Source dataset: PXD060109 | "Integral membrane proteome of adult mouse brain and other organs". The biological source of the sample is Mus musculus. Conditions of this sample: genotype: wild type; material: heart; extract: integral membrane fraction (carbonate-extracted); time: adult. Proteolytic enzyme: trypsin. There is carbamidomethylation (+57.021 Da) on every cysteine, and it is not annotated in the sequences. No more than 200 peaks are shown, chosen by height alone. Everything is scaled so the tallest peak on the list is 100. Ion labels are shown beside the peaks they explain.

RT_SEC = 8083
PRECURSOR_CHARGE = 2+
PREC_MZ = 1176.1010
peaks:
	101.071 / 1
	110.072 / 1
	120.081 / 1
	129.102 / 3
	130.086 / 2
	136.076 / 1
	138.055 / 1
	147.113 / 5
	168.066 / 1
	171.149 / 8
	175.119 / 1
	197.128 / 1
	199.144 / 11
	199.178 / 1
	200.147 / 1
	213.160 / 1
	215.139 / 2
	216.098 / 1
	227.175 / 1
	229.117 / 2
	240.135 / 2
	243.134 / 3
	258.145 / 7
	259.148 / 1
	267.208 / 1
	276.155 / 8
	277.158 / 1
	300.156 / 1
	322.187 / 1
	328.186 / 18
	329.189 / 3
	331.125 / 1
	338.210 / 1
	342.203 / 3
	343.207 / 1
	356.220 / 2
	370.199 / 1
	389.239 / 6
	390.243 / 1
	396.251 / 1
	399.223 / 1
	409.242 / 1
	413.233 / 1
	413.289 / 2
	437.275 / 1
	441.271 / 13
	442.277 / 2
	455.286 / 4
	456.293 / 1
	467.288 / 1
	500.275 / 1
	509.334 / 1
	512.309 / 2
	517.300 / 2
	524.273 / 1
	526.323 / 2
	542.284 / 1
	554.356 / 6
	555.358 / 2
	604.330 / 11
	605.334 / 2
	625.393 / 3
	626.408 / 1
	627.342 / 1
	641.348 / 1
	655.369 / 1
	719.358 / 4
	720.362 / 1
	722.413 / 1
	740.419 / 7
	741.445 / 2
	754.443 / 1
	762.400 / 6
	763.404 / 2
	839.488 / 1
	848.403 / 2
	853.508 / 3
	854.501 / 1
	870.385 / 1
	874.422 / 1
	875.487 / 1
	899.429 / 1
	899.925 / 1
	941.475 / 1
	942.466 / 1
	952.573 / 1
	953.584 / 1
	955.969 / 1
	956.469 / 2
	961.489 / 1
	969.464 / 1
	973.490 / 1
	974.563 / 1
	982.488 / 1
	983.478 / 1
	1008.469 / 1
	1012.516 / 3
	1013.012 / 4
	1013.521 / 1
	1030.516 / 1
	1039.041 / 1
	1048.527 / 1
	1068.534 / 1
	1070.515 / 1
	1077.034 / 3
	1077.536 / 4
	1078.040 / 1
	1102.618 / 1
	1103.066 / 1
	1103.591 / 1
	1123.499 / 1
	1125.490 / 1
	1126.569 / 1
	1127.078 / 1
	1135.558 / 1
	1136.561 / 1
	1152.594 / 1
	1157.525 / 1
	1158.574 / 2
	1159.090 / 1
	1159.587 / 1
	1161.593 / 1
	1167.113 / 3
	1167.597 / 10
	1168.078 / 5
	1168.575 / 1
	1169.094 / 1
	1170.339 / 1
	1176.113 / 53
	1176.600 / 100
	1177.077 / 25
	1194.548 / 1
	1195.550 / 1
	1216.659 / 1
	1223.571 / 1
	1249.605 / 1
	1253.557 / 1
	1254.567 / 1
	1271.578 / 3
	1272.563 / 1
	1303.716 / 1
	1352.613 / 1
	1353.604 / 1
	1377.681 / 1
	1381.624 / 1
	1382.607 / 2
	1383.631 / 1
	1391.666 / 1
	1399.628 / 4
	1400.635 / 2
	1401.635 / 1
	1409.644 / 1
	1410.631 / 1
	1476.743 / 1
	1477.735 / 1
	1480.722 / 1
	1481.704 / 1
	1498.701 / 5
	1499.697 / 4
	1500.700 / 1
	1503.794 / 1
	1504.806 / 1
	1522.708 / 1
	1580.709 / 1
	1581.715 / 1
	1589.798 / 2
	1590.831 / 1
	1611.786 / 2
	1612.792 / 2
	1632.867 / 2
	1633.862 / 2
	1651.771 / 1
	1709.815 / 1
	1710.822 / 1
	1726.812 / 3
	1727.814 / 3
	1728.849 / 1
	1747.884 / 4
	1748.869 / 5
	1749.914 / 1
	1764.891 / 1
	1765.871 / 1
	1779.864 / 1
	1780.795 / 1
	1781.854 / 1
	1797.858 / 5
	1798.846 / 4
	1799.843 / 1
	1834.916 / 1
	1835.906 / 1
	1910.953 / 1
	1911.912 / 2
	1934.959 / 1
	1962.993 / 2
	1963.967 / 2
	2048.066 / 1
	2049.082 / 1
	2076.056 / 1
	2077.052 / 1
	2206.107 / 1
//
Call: unknown